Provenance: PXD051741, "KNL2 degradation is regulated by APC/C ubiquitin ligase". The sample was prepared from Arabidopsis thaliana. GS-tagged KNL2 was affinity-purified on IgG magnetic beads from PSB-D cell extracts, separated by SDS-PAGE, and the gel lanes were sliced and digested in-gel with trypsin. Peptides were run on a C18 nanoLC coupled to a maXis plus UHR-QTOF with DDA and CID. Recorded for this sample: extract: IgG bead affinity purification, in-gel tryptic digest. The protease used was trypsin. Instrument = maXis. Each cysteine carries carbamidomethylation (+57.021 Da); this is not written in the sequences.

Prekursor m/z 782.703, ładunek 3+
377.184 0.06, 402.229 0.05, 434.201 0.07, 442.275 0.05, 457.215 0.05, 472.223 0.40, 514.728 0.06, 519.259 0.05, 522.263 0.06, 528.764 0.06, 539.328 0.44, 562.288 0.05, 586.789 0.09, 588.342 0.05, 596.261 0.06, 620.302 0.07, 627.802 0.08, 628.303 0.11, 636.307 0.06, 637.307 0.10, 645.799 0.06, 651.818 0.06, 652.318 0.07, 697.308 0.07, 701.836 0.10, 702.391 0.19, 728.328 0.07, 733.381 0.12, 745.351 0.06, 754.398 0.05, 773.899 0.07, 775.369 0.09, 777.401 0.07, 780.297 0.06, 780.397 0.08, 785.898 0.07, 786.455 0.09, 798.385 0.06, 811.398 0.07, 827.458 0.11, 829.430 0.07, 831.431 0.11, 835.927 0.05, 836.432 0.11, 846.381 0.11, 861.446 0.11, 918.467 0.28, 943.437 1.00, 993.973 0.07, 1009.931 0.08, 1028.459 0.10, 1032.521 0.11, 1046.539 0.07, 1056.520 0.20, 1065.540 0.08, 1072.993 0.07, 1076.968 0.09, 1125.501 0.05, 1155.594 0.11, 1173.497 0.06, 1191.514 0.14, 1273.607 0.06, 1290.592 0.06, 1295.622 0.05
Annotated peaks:
  846.381 y7
  943.437 y8 +P
  472.223 y8 2+
  1056.520 y9 +L
  528.764 y9 2+
  1155.594 y10 +V
  377.184 b3 +NVY
  1028.459 b9
  1191.514 b10 +Y
  1290.592 b11 +V
  1173.497 b10-H2O
Likeliest peptide: NVYYCVGTAYVLPEENEPTK (confidence 90%)
PTMs: only the fixed ones; Monoisotopic mass: 2345.0886 Da; Intensity explained: 33%; Backbone bonds with an ion: 6 of 19; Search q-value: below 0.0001